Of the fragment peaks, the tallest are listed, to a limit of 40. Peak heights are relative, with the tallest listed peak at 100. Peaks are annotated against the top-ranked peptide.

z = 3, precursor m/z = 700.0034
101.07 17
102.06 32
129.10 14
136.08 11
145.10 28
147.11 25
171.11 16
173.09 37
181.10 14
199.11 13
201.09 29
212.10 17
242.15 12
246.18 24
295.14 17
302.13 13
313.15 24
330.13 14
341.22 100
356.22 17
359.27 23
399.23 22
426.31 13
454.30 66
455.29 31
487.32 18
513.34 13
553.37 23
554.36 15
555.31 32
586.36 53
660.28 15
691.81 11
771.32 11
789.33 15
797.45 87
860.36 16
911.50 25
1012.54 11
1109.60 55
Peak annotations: [(147.11, "y1 +K"), (586.36, "y5"), (797.45, "y7 +PN"), (399.23, "y7^2+"), (911.50, "y8 +N"), (1012.54, "y9 +T"), (1109.60, "y10 +P"), (555.31, "y10^2+"), (173.09, "b2 +TA"), (302.13, "b3 +E"), (660.28, "b7"), (789.33, "b8 +E"), (860.36, "b9 +A"), (129.10, "y1-18"), (771.32, "b8-18"), (145.10, "a2"), (171.11, "PT-28 internal"), (181.10, "PT-18 internal"), (199.11, "PT internal"), (201.09, "AE internal"), (212.10, "NP internal"), (242.15, "LQ internal"), (295.14, "PTN-18 internal"), (313.15, "PTN internal"), (330.13, "AEE internal"), (101.07, "imm(Q)"), (102.06, "imm(E)")]
Best hit: TAESAAEEAEPTNPNPTLQK
Estimated confidence: 99%
Modifications: none | Chemical formula: C87H140N24O36 | Theoretical neutral mass: 2096.9862 Da | Precursor mass error: +1.0 ppm | Share of listed intensity explained: 64% | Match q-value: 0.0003 | From protein: GrpE protein homolog 2, mitochondrial (GRPEL2, A0A8V0YJD8) | Protein positions: 140-159 | Order not fixed by the main ion series: T1-A2, S4-E7, P14-N15, P16-Q19

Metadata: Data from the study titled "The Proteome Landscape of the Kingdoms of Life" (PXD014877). Conditions of this sample: organism: Gallus gallus; fraction: high-pH fraction 7. Peptides were generated by digestion with trypsin. The fragmentation method was HCD, and the measurements were made on Q Exactive.